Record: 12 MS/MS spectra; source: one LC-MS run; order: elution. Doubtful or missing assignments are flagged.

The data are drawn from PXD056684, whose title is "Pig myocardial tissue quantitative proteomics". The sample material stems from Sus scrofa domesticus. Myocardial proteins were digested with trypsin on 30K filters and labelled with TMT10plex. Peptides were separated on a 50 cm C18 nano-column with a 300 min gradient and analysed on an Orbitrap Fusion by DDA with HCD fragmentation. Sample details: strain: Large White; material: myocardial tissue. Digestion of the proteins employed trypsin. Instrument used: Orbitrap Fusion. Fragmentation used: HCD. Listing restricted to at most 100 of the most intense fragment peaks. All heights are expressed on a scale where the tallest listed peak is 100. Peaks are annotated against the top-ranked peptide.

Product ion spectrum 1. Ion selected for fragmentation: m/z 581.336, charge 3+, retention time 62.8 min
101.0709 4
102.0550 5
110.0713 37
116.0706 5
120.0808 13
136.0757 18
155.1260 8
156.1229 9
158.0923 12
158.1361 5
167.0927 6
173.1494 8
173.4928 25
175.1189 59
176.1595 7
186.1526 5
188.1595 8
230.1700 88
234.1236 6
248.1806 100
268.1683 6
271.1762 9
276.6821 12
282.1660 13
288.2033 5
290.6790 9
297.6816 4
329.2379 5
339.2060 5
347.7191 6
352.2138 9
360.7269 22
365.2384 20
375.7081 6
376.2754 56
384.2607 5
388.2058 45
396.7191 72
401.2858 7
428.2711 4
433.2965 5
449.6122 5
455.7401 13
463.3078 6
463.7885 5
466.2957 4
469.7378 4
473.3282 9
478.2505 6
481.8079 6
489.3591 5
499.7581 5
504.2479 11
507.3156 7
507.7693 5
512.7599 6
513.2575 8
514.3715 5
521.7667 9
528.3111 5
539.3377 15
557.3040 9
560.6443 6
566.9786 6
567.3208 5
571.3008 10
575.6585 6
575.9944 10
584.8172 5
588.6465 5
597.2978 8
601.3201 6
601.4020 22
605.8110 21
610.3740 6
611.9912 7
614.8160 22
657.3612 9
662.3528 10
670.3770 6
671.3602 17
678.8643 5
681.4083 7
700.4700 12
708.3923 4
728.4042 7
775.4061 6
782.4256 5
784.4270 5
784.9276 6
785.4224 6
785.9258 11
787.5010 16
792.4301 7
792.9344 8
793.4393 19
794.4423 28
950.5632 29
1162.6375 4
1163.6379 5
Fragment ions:
110.0713	immonium H
136.0757	immonium Y
158.0923	y(1)-NH3
175.1189	y(1)
230.1700	cleaved tag
271.1762	y(2)-NH3
282.1660	b(2)-NH3^2
288.2033	y(2)
290.6790	b(2)^2
339.2060	b(3)^2
384.2607	y(3)-NH3
388.2058	b(4)-NH3^2
396.7191	b(4)^2
401.2858	y(3)
469.7378	b(5)-NH3^2
478.2505	b(5)^2
512.7599	b(6)-H2O^2
513.2575	b(6)-NH3^2
514.3715	y(4)
521.7667	b(6)^2
571.3008	b(7)^2
575.6585	prec-NH3^3
575.9944	prec-NH3^3 13C
601.4020	y(5)
605.8110	b(8)-H2O^2
614.8160	b(8)^2
662.3528	b(9)-H2O^2
671.3602	b(9)^2
678.8643	y(11)^2
700.4700	y(6)
775.4061	b(4)-NH3
787.5010	y(7)
792.4301	b(4)
950.5632	y(8)
1162.6375	y(10)
1163.6379	y(10) 13C
Potential peptides:
1. [TMT6plex]-RH[Carbamidomethyl]PDYSVSLLLR | strong
Calculated mass: 1740.9838 Da

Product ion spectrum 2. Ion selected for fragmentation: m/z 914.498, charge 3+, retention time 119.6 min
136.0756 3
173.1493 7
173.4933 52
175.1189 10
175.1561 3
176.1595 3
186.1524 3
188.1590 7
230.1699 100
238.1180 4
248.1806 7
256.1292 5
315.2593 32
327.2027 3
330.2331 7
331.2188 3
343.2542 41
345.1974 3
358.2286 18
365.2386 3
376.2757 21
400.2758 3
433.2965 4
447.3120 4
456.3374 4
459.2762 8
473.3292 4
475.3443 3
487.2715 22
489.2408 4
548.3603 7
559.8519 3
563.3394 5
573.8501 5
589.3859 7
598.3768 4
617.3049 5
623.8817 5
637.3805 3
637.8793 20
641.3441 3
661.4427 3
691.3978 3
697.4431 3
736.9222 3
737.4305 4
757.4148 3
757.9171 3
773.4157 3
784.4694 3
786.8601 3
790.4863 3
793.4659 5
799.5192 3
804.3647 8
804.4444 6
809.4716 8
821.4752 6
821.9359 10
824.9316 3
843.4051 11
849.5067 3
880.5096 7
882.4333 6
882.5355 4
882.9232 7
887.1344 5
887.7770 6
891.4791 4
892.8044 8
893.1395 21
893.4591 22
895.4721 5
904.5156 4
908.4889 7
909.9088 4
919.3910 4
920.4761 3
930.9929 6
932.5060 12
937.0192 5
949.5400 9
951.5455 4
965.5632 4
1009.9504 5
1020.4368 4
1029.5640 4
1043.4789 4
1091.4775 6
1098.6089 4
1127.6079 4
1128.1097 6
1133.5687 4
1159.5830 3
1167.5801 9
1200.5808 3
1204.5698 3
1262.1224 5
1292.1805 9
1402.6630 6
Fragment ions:
136.0756	immonium Y
230.1699	cleaved tag
330.2331	a(1)
358.2286	b(1)
376.2757	y(1)
459.2762	a(2)
475.3443	y(2)
487.2715	b(2)
589.3859	y(3)
641.3441	b(4)
757.4148	b(10)^2
757.9171	b(10)^2 13C
809.4716	y(5)
821.9359	b(11)^2
843.4051	b(6)
849.5067	y(11)^2
880.5096	y(6)
895.4721	b(12)^2
908.4889	prec-NH3^3
930.9929	b(13)^2
949.5400	y(13)^2
951.5455	y(7)
1043.4789	b(8)
1098.6089	y(8)
1127.6079	y(17)^2
1128.1097	y(17)^2 13C
1133.5687	b(17)^2
Potential peptides:
1. [TMT6plex]-QEPGSDAEIK[TMT6plex]EFAAGYNVK[TMT6plex] via the M+1 peak | very strong
Calculated mass: 2739.4688 Da | Protein: Phospholipid hydroperoxide glutathione peroxidase (GPX4, P36968)

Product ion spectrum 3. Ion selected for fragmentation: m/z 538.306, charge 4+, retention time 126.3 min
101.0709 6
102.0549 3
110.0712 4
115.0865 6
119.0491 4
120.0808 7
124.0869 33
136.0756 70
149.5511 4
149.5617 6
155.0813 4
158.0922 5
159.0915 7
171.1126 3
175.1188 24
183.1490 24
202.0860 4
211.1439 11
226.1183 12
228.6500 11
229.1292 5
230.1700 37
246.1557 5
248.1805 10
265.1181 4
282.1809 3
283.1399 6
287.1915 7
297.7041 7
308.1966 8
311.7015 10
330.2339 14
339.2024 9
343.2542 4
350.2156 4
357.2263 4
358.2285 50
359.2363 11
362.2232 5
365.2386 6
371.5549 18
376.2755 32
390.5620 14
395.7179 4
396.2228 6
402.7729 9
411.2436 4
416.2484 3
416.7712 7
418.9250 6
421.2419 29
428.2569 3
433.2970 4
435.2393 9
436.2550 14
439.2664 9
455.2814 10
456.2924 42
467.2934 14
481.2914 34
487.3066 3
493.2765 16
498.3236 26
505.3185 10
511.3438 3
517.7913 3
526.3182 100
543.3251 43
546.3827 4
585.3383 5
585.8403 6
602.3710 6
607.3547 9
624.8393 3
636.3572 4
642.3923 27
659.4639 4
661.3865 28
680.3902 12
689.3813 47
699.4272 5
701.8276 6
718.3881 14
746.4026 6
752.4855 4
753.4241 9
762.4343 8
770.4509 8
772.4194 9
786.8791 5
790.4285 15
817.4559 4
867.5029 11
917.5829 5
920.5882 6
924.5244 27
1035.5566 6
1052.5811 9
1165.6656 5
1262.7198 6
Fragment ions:
101.0709	immonium Q
136.0756	immonium Y
155.0813	internal GP
158.0922	y(1)-NH3
175.1188	y(1)
183.1490	internal PL-CO
211.1439	internal PL
226.1183	internal PQ
228.6500	y(4)^2
229.1292	y(2)-NH3
230.1700	cleaved tag
246.1557	y(2)
265.1181	internal YT
282.1809	internal PLA
283.1399	internal QGP
287.1915	b(1)
308.1966	internal PPL
330.2339	a(2)
339.2024	internal PLQ
358.2285	b(2)
359.2363	y(3)
396.2228	internal PLQG
436.2550	internal PPLQ
439.2664	y(4)-NH3
455.2814	b(3)
456.2924	y(4)
493.2765	internal PPLQG
498.3236	a(4)
517.7913	y(10)-H2O^2
526.3182	b(4)
543.3251	y(5)
642.3923	y(6)
661.3865	a(5)
680.3902	y(13)^2
689.3813	b(5)
753.4241	y(7)-NH3
762.4343	a(6)
770.4509	y(7)
772.4194	b(6)-H2O
790.4285	b(6)
867.5029	y(8)
924.5244	y(9)
1035.5566	y(10)-NH3
1052.5811	y(10)
1165.6656	y(11)
1262.7198	y(12)
Potential peptides:
1. [TMT6plex]-GAPAYTPPLQGPQVSPLAR via the M+1 peak | very strong
Calculated mass: 2148.1894 Da

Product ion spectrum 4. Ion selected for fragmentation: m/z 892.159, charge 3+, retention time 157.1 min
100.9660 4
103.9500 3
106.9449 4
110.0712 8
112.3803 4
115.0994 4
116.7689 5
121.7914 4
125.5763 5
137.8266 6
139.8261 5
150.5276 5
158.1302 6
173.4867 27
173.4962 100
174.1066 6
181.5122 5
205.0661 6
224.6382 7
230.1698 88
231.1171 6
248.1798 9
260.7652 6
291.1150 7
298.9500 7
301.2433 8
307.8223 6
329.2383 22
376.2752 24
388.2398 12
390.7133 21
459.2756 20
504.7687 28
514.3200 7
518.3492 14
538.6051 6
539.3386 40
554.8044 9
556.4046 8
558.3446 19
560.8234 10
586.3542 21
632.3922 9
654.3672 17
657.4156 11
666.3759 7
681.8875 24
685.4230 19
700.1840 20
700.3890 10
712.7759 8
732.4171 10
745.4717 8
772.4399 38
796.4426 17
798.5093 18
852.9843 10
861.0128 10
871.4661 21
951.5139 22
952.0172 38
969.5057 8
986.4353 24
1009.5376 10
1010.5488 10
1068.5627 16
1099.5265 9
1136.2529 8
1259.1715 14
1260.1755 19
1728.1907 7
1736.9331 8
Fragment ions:
230.1698	cleaved tag
376.2752	y(1)
388.2398	b(2)
459.2756	b(3)
539.3386	y(2)
558.3446	b(4)
654.3672	y(3)
657.4156	b(5)
772.4399	b(6)
796.4426	b(11)^2
852.9843	b(12)^2
951.5139	y(12)^2
952.0172	y(12)^2 13C
969.5057	y(6)
1010.5488	b(15)^2
Potential peptides:
1. [TMT6plex]-GTAVVN[Deamidated]GEFK[TMT6plex]ELSLDDYK[TMT6plex] via the M+1 peak | strong
Calculated mass: 2672.4517 Da

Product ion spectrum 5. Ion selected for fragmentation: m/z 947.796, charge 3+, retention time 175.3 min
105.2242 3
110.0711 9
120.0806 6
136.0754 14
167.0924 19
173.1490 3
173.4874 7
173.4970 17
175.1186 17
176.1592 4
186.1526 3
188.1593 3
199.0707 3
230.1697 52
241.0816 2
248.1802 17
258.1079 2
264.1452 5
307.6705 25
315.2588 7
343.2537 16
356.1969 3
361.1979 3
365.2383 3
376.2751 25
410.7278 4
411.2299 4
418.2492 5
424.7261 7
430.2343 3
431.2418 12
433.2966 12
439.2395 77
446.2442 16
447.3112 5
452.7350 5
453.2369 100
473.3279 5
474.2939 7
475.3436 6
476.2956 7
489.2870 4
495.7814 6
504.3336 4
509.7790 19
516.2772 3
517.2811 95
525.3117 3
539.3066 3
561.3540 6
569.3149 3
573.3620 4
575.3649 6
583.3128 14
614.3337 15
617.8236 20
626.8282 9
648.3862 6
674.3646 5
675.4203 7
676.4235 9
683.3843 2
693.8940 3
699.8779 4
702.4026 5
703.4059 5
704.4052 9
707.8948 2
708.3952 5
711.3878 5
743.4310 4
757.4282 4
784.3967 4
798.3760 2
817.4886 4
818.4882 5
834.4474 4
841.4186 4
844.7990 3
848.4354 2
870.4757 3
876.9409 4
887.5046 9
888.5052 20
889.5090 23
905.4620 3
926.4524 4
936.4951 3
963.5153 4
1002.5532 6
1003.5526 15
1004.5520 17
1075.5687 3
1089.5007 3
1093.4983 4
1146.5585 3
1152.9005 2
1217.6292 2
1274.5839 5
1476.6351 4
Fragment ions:
110.0711	immonium H
120.0806	immonium F
136.0754	immonium Y
175.1186	y(1)
230.1697	cleaved tag
418.2492	a(2)
446.2442	b(2)
453.2369	b(6)^2
489.2870	a(3)
509.7790	b(7)^2
517.2811	b(3)
583.3128	b(8)^2
614.3337	b(4)
617.8236	b(9)-H2O^2
626.8282	b(9)^2
674.3646	b(10)-H2O^2
711.3878	b(5)
784.3967	b(12)^2
798.3760	y(6)
841.4186	b(13)^2
876.9409	b(14)^2
905.4620	b(6)
1089.5007	y(8)
1274.5839	y(10)
1476.6351	y(12)
Potential peptides:
1. [TMT6plex]-SEAPPH[Carbamidomethyl]IFSISDNAYQYMLTDR | moderate

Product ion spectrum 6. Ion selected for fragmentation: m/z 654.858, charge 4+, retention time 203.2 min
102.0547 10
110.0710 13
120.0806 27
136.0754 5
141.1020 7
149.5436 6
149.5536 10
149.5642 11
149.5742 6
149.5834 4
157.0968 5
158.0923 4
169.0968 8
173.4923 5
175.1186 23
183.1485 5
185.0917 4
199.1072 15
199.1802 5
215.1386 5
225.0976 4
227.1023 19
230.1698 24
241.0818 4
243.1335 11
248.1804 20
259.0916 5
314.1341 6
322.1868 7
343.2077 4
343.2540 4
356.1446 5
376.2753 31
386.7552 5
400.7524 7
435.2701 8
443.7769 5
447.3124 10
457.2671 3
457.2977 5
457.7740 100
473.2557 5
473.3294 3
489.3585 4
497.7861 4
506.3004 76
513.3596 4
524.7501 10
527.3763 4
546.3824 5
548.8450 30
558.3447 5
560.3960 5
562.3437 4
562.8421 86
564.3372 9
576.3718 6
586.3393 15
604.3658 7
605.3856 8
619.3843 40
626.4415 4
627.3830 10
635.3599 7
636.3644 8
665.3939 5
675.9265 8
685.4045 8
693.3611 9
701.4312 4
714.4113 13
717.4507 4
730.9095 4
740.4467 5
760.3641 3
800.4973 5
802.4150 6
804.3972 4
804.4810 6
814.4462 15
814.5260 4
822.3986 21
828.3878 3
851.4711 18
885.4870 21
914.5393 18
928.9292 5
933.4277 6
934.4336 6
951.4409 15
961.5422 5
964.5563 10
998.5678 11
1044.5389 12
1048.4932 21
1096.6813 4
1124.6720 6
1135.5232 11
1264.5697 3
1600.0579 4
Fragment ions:
102.0547	immonium E
120.0806	immonium F
141.1020	internal PA-CO
157.0968	internal SP-CO
158.0923	y(1)-NH3
169.0968	internal PA
175.1186	y(1)
185.0917	internal SP
199.1072	internal PE-CO
215.1386	internal LE-CO
227.1023	internal PE
230.1698	cleaved tag
241.0818	internal EE-H2O
243.1335	internal LE
259.0916	internal EE
314.1341	internal ESP
322.1868	y(2)
356.1446	internal PEE
400.7524	b(5)^2
435.2701	y(3)
457.7740	b(6)^2
497.7861	b(7)-NH3^2
506.3004	b(7)^2
524.7501	y(8)^2
562.8421	b(8)^2
619.3843	b(9)^2
675.9265	b(10)^2
693.3611	y(5)
701.4312	b(4)
740.4467	b(11)^2
800.4973	b(5)
802.4150	y(13)^2
822.3986	y(6)
914.5393	b(6)
933.4277	y(7)-H2O
934.4336	y(7)-H2O 13C
951.4409	y(7)
1048.4932	y(8)
1096.6813	a(8)
1124.6720	b(8)
1135.5232	y(9)
1264.5697	y(10)
Potential peptides:
1. [TMT6plex]-RPAFVNPLILESPEEEELFR via the M+2 peak | very strong
Calculated mass: 2613.4005 Da | Protein: Acyl-CoA thioesterase 9 (ACOT9, A0A8W4FG64)

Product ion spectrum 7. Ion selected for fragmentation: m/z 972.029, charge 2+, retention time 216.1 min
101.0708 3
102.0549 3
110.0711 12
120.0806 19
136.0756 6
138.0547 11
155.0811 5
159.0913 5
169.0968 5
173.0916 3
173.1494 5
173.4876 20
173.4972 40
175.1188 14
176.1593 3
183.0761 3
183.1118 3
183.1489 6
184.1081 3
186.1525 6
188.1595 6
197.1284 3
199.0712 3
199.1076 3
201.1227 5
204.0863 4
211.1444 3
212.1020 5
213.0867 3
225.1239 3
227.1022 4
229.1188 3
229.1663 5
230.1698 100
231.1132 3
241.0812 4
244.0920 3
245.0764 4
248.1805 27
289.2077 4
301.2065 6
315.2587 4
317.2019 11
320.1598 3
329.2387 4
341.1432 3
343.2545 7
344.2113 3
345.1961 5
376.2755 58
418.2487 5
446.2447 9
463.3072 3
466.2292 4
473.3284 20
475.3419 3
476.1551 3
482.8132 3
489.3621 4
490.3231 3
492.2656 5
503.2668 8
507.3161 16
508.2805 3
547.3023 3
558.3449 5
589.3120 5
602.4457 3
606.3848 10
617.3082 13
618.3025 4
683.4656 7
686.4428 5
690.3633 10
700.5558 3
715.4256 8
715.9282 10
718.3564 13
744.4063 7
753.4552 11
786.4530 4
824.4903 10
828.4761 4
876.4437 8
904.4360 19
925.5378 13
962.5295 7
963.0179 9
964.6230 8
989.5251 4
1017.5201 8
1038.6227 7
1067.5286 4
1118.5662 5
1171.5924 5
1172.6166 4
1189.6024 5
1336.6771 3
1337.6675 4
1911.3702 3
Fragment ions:
102.0549	immonium E
120.0806	immonium F
159.0913	immonium W
230.1698	cleaved tag
289.2077	a(1)
317.2019	b(1)
320.1598	internal TAF
376.2755	y(1)
418.2487	a(2)
446.2447	b(2)
503.2668	b(3)
507.3161	y(2)
589.3120	a(4)
606.3848	y(3)
617.3082	b(4)
690.3633	a(5)
718.3564	b(5)
753.4552	y(4)
824.4903	y(5)
876.4437	a(6)
904.4360	b(6)
925.5378	y(6)
962.5295	prec-H2O^2
963.0179	prec-NH3^2
989.5251	a(7)
1017.5201	b(7)
1038.6227	y(7)
1118.5662	b(8)
1171.5924	b(9)-H2O
1189.6024	b(9)
1336.6771	b(10)
Potential peptides:
1. [TMT6plex]-SEGNTWLTAFVMK[TMT6plex] via the M+1 peak | very strong
Calculated mass: 1941.0436 Da

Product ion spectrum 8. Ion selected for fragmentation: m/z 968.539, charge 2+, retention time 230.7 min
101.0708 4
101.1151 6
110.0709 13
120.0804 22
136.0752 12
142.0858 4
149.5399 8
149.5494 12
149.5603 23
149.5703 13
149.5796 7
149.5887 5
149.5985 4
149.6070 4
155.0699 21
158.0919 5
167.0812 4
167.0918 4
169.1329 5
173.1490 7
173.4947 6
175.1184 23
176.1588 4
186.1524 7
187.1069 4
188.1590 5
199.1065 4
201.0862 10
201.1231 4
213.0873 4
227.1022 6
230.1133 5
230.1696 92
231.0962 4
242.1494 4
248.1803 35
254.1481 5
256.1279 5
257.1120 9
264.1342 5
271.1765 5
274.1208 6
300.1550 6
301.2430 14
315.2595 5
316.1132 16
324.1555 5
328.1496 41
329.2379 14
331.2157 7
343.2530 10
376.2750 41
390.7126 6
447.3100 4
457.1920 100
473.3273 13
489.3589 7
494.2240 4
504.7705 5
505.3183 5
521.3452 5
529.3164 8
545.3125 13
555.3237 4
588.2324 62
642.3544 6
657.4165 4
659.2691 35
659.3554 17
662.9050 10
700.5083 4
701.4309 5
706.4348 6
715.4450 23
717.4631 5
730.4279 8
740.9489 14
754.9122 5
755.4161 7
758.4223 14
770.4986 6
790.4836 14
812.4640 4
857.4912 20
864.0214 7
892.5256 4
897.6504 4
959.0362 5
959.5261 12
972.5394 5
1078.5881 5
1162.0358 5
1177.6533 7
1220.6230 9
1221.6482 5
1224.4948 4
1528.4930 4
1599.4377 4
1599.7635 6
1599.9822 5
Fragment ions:
120.0804	immonium F
158.0919	y(1)-NH3
175.1184	y(1)
230.1696	cleaved tag
271.1765	y(2)-NH3
301.2430	a(1)
329.2379	b(1)
545.3125	b(3)
659.3554	b(4)
715.4450	y(6)
730.4279	a(5)
758.4223	b(5)
812.4640	y(7)-H2O
857.4912	b(6)
959.0362	prec-H2O^2
959.5261	prec-NH3^2
1078.5881	y(9)
1177.6533	y(10)
1220.6230	b(9)
Potential peptides:
1. [TMT6plex]-VSENVVFTDINSILR via the M+1 peak | very strong
Calculated mass: 1934.0676 Da

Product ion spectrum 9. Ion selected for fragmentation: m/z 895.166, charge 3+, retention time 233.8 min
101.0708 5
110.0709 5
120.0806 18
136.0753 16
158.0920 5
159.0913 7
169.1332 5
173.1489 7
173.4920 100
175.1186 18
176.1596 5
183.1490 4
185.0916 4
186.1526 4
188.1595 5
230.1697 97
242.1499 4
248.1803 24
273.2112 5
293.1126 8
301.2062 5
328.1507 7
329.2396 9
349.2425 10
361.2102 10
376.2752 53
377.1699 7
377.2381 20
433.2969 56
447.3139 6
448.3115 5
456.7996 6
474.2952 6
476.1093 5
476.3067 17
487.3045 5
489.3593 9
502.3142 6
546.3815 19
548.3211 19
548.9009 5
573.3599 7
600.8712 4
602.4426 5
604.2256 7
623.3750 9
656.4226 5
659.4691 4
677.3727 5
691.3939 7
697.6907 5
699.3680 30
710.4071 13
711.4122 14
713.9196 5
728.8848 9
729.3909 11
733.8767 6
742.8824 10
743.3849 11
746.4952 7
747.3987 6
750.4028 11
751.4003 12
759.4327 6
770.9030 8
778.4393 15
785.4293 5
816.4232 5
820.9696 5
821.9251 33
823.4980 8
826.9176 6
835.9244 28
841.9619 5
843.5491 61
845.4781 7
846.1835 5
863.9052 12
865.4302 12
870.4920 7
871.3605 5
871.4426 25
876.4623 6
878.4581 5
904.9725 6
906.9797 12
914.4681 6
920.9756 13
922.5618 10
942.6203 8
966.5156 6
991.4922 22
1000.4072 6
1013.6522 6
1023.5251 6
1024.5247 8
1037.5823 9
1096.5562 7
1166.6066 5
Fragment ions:
110.0709	immonium H
159.0913	immonium W
230.1697	cleaved tag
361.2102	b(1)
376.2752	y(1)
474.2952	b(2)
489.3593	y(2)
546.3815	y(3)
573.3599	b(3)
659.4691	y(4)
699.3680	b(10)^2
733.8767	b(11)-H2O^2
742.8824	b(11)^2
743.3849	b(11)^2 13C
746.4952	y(5)
826.9176	b(12)-H2O^2
835.9244	b(12)^2
843.5491	y(6)
871.4426	b(13)^2
876.4623	b(6)
920.9756	b(14)^2
942.6203	y(7)
991.4922	b(7)
1013.6522	y(8)
Potential peptides:
1. [TMT6plex]-MLVSSEDVLH[Carbamidomethyl]SWAVPSLGLK[TMT6plex] | moderate

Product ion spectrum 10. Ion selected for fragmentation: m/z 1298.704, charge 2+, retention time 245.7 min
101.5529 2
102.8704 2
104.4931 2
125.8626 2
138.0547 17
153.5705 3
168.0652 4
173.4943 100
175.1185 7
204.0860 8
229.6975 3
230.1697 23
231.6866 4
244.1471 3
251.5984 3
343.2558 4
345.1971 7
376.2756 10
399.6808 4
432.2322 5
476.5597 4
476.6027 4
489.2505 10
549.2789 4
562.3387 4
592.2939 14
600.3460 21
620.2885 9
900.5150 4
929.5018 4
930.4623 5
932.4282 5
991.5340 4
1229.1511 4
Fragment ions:
175.1185	y(1)
230.1697	cleaved tag
345.1971	b(1)
432.2322	b(2)
489.2505	b(3)
592.2939	a(4)
600.3460	y(5)
620.2885	b(4)
929.5018	y(8)
932.4282	b(8)
Potential peptides:
1. [TMT6plex]-DSGMPSGAAAIAVLPVTLDTPLNR via the M+1 peak | strong
Calculated mass: 2594.3941 Da

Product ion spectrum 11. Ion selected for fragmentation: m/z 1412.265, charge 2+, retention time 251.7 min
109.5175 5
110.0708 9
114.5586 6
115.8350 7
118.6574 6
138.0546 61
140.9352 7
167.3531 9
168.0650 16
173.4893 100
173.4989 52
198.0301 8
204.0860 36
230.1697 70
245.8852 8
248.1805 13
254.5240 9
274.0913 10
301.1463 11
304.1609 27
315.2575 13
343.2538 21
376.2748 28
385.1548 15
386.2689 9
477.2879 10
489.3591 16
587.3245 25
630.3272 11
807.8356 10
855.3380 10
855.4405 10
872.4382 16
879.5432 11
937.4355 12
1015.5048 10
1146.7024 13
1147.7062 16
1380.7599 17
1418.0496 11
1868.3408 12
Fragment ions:
110.0708	immonium H
230.1697	cleaved tag
315.2575	a(1)
343.2538	b(1)
376.2748	y(1)
489.3591	y(2)
587.3245	b(3)
872.4382	b(6)-CH4SO
879.5432	y(5)
1146.7024	y(8)
1147.7062	y(8) 13C
Potential peptides:
1. [TMT6plex]-IEDMAM[Oxidation]LTFLHEPAVLYNLK[TMT6plex] via the M+1 peak | weak
2. [TMT6plex]-IEDM[Oxidation]AMLTFLHEPAVLYNLK[TMT6plex] via the M+1 peak | weak

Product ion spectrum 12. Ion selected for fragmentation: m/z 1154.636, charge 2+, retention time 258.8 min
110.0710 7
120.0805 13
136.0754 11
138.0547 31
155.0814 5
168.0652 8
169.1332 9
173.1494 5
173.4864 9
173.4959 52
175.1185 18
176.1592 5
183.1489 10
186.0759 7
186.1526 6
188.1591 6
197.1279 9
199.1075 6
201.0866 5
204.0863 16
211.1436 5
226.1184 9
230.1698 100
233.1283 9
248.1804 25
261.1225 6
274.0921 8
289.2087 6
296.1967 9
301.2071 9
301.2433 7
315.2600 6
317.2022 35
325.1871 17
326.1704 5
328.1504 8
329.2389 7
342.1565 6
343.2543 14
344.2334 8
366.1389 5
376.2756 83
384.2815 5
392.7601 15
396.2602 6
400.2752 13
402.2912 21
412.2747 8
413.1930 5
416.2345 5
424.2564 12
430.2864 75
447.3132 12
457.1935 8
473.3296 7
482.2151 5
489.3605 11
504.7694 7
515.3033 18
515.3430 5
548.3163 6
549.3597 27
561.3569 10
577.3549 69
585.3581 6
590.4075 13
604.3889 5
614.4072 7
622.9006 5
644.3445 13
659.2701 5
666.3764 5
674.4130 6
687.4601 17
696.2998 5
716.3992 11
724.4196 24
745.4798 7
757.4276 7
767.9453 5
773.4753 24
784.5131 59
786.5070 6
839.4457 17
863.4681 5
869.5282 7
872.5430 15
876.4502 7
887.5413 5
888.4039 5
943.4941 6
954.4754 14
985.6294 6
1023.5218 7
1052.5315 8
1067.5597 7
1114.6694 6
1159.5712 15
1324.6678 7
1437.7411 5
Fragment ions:
120.0805	immonium F
230.1698	cleaved tag
315.2600	a(1)
343.2543	b(1)
376.2756	y(1)
400.2752	b(2)
585.3581	b(4)
604.3889	y(3)
666.3764	y(9)^2
716.3992	b(5)
863.4681	b(6)
Potential peptides:
1. [TMT6plex]-LGNAMFIDEQLELLDK[TMT6plex] via the M+1 peak | moderate